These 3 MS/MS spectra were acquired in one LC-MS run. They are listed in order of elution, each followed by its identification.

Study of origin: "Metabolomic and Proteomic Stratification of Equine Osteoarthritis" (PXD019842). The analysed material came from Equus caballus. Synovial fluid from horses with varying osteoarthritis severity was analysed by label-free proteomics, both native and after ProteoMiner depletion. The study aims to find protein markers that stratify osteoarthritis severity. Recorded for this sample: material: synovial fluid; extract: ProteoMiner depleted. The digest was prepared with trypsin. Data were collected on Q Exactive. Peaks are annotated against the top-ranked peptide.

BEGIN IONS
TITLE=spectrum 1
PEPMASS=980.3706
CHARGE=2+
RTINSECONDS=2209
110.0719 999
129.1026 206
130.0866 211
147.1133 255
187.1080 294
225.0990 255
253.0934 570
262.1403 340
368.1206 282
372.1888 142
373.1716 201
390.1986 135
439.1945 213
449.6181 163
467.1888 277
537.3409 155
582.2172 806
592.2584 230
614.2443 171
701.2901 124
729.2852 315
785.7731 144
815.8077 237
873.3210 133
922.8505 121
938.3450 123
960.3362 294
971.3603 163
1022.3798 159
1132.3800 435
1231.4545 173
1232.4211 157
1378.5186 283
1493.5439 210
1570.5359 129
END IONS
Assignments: 147.1133 y1, 262.1403 y2, 390.1986 y3, 592.2584 y5, 960.3362 y8, 1132.3800 y10, 1378.5186 y12, 1493.5439 y13, 815.8077 y14^2, 873.3210 y15^2, 922.8505 y16^2, 467.1888 b4, 582.2172 b5, 729.2852 b6, 1570.5359 b14, 785.7731 b14^2, 129.1026 y1-18, 130.0866 y1-17, 372.1888 y3-18, 373.1716 y3-17, 187.1080 a2, 439.1945 a4, 701.2901 a6, 971.3603 parent-18^2, 225.0990 internal-DH-28, 253.0934 internal-DH, 368.1206 internal-DHD, 110.0719 H immonium
Proposed sequence: DVDHDFVGDAC[+57.0215]DSDQDK with a sodium ion in place of a proton (+21.982 Da); the site is not settled [90%]

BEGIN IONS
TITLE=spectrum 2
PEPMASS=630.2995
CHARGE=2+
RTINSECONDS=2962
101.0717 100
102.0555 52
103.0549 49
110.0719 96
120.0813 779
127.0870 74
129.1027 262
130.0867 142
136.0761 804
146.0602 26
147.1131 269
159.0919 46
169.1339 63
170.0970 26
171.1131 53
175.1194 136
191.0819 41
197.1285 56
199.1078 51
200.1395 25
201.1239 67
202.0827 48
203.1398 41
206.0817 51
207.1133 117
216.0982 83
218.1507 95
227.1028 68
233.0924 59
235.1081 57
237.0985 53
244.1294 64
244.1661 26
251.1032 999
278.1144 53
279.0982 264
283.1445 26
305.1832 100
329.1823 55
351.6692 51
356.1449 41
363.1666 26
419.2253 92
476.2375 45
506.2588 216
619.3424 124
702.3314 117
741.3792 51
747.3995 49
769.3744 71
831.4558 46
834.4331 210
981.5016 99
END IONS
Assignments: 147.1131 y1, 218.1507 y2, 305.1832 y3, 419.2253 y4, 506.2588 y5, 619.3424 y6, 747.3995 y7, 834.4331 y8, 981.5016 y9, 279.0982 b2, 129.1027 y1-18, 130.0867 y1-17, 200.1395 y2-18, 201.1239 y2-17, 251.1032 a2, 202.0827 internal-SN, 207.1133 internal-FS-28, 216.0982 internal-SQ, 235.1081 internal-FS, 329.1823 internal-SQL, 363.1666 internal-FSQ, 101.0717 Q immonium, 120.0813 F immonium, 136.0761 Y immonium
Proposed sequence: DYFSQLSNSAK [99%]

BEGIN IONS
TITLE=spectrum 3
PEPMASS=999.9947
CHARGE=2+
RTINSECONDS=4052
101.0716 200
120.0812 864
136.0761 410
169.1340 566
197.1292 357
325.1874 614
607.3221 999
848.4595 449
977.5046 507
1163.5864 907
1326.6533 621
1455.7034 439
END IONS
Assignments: 607.3221 y5, 848.4595 y7, 977.5046 y8, 1163.5864 y9, 1326.6533 y10, 169.1340 internal-PV-28, 197.1292 internal-PV, 325.1874 internal-PVQ, 101.0716 Q immonium, 120.0812 F immonium, 136.0761 Y immonium
Proposed sequence: FSNPVQYWEIQPSTFR [90%]